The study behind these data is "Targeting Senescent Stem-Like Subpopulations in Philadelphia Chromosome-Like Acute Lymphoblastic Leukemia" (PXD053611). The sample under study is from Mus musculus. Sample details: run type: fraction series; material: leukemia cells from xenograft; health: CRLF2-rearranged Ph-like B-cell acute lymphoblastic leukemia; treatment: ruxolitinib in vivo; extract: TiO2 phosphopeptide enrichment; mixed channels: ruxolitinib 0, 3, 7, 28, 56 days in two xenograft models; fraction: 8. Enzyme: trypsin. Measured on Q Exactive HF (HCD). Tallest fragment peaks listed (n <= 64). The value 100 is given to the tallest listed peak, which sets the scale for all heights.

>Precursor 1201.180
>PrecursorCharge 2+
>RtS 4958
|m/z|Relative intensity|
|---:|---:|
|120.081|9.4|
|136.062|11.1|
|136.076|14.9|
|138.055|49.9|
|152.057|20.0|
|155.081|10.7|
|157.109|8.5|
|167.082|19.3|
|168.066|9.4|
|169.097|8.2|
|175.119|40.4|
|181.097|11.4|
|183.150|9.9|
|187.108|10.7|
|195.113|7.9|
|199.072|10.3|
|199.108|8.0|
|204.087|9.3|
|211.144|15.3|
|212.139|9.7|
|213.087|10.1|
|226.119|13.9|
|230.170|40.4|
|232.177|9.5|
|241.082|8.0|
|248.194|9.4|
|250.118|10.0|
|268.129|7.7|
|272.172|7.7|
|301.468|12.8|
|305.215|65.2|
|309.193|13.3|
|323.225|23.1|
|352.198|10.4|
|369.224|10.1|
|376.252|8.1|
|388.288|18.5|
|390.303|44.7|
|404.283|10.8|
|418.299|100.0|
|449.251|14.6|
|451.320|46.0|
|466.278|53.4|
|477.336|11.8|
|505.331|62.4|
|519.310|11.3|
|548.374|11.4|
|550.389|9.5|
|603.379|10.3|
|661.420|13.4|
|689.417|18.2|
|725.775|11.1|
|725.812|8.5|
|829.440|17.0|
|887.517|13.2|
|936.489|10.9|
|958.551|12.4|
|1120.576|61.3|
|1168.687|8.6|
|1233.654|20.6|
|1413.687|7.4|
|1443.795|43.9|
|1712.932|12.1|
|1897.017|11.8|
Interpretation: (+304.21)-LSPSPTAPILPSGPSTQPPPR (99%)
Calculated monoisotopic mass: 2400.3338 Da
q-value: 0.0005
Precursor neutral mass: 2400.345 Da
Order taken from the database: P3-S4, P5-T6, P8-I9, P11-S12, G13-Q17
Identified fragments:
y1 175.119
y2 272.172
y3 369.224
y4 466.278
y9 936.489
y11 1120.576
y12 1233.654
y14 1443.795
y17 1712.932
y19 1897.017
b1 418.299
b2 505.331
b4 689.417
b6 887.517
b7 958.551
b9 1168.687
y1-H2O 157.109
y3-NH3 352.198
y4-NH3 449.251
a1 390.303
a2 477.336
a4 661.420
internal GP 155.081
internal AP 169.097
internal PT-H2O 181.097
internal PI-CO 183.150
internal PP 195.113
internal PT 199.108
internal PI 211.144
internal QP 226.119
whole tag 305.215